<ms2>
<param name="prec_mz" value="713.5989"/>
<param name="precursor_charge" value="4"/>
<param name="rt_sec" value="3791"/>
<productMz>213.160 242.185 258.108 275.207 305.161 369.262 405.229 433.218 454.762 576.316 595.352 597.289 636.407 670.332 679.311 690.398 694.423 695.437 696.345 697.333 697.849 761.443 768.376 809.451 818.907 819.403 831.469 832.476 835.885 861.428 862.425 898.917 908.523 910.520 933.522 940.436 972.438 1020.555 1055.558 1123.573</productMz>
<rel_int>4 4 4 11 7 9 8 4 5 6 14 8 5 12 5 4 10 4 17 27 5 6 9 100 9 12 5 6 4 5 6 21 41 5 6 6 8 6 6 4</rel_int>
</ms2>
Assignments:
275.207: y2
636.407: y5
1123.573: y9
768.376: y12^2+
818.907: y13^2+
898.917: y14^2+
972.438: y15^2+
213.160: b2
369.262: b3
595.352: b5
694.423: b6
809.451: b7
405.229: b7^2+
908.523: b8
454.762: b8^2+
1055.558: b9
940.436: y15-64^2+
242.185: LK internal
819.403: y13^2+ M+1
First choice: LVRPEVDVM[Oxidation]C[Carbamidomethyl]TAFH[Carbamidomethyl]DNEETFLKK [60%]
Observed mass: 2850.366 Da

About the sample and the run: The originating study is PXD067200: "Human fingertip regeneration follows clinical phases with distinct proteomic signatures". This sample is of Homo sapiens origin. Sample conditions: material: wound fluid; clinical group: fingertip amputation wound; treatment: silicone finger cap. Digested with trypsin. MS used: Q Exactive HF.